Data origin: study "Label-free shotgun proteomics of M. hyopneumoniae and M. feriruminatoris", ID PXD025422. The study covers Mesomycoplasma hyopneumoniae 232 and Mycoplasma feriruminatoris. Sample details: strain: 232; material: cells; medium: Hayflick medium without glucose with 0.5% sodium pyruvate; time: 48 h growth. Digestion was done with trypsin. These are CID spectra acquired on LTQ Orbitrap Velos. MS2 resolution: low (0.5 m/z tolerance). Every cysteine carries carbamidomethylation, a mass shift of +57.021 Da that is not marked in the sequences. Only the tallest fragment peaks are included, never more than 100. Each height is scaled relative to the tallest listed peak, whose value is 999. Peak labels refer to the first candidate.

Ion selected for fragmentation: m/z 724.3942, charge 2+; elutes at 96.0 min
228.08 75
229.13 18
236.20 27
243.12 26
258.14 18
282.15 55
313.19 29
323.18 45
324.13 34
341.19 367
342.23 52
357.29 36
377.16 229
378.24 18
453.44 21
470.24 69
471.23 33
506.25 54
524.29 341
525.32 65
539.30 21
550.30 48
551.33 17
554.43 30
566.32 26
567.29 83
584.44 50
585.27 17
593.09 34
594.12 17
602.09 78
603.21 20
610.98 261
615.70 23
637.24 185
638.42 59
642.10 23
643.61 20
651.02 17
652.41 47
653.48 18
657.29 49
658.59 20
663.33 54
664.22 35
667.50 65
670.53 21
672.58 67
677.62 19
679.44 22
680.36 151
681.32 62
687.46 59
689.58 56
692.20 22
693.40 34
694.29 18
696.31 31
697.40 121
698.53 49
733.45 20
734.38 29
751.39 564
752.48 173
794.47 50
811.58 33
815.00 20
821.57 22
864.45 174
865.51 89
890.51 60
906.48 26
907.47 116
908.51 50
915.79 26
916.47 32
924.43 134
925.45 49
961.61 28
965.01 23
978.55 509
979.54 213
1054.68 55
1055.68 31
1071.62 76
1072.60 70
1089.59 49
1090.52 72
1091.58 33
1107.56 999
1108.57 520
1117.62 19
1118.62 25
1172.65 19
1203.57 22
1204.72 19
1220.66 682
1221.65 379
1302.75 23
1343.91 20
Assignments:
228.08  b2
258.14  y2-H2O
313.19  a3
323.18  b3-H2O
341.19  b3
377.16  y3
378.24  y3 isotope
470.24  b4
506.25  y4-H2O
524.29  y4
525.32  y4 isotope
566.32  b5-H2O
567.29  b5-NH3
584.44  b5
585.27  b5 isotope
610.98  y10 2+
637.24  y5
638.42  y5 isotope
679.44  b6-H2O
680.36  b6-NH3
681.32  b6-NH3 isotope
697.40  b6
698.53  b6 isotope
733.45  y6-H2O
734.38  y6-NH3
751.39  y6
752.48  y6 isotope
794.47  b7-NH3
864.45  y7
865.51  y7 isotope
906.48  b8-H2O
907.47  b8-NH3
908.51  b8-NH3 isotope
924.43  b8
925.45  b8 isotope
978.55  y8
979.54  y8 isotope
1071.62  b9
1089.59  y9-H2O
1090.52  y9-NH3
1091.58  y9-NH3 isotope
1107.56  y9
1108.57  y9 isotope
1172.65  b10
1203.57  y10-NH3
1204.72  y10-NH3 isotope
1220.66  y10
1221.65  y10 isotope
Ranking:
- NLIENLNLFTEK (99%)
Modifications: none
From protein: CinA C-terminal domain-containing protein (mhp234, Q601G8)
Measured neutral mass: 1446.774 Da